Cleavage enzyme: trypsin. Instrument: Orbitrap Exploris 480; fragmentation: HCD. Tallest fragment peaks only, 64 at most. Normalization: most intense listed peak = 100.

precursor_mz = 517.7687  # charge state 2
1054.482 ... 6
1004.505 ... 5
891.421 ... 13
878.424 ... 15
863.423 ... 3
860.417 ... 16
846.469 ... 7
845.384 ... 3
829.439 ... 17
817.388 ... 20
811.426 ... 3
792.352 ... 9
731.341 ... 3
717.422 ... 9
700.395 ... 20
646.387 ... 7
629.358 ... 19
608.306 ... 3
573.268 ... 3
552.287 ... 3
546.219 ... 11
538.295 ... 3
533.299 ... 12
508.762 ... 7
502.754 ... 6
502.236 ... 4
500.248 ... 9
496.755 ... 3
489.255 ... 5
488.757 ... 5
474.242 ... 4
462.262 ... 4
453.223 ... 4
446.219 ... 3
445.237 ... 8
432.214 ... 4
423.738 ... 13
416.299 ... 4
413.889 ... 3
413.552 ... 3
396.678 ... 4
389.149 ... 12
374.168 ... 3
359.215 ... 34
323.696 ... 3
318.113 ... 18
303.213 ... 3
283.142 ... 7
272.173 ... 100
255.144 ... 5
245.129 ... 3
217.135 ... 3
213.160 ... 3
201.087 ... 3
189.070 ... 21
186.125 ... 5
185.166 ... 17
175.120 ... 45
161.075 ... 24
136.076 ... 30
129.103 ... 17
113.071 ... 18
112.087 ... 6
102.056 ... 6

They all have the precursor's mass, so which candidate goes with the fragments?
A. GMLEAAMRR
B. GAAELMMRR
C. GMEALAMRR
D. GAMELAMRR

The answer is C. Matching the b and y ions to the spectrum gives 10 for A, 5 for B, 16 for C and 10 for D.

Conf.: 99%
Identified fragments: 102.056 is imm. E, 112.087 is imm. R-NH3, 161.075 is a2, 175.120 is y1, 189.070 is b2, 201.087 is internal EA, 318.113 is b3, 323.696 is y5²⁺, 359.215 is y6²⁺, 389.149 is b4, 423.738 is y7²⁺, 445.237 is y3-NH3, 462.262 is y3, 474.242 is a5, 489.255 is y8²⁺, 502.236 is b5, 508.762 is precursor-H2O²⁺, 533.299 is y4, 573.268 is b6, 629.358 is y5-NH3, 646.387 is y5, 700.395 is y6-NH3, 717.422 is y6, 829.439 is y7-NH3, 846.469 is y7, 860.417 is b8